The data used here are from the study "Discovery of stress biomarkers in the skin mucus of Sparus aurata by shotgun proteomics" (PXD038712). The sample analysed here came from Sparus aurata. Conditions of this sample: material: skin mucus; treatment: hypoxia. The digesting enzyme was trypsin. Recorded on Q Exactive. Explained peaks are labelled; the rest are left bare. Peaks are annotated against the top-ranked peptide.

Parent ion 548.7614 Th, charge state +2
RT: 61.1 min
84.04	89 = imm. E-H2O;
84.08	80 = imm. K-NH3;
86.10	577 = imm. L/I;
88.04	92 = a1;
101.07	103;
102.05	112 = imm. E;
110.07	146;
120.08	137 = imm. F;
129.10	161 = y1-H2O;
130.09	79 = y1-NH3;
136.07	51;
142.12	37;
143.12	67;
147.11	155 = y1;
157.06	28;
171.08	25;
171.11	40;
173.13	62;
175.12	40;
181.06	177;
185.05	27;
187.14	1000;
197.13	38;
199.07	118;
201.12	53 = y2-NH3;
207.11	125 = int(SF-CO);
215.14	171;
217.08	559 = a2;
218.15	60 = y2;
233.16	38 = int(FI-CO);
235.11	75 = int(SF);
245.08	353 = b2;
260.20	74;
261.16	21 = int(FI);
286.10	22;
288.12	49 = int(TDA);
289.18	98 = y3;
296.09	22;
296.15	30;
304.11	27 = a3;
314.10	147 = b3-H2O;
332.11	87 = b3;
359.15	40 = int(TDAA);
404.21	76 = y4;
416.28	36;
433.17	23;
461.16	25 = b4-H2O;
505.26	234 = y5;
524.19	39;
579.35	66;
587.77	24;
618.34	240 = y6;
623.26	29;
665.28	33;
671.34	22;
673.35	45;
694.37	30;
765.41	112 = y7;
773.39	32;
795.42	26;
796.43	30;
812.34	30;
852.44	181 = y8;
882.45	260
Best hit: DESFITDAAK (confidence 0.99)
Monoisotopic mass: 1095.5084 Da; Intensity explained: 58%; Cleavages seen: 8 of 9; From protein: Ubiquitin carboxyl-terminal hydrolase (UCHL1, A0A671YXK2); Location: 188-197; Species: Sparus aurata
Probably mixed in: TISTDYGVLK/2 at m/z 548.80, with 215.14 (b2), 260.20 (y2), 416.28 (y4), 579.35 (y5), 694.37 (y6), 795.42 (y7), 882.45 (y8)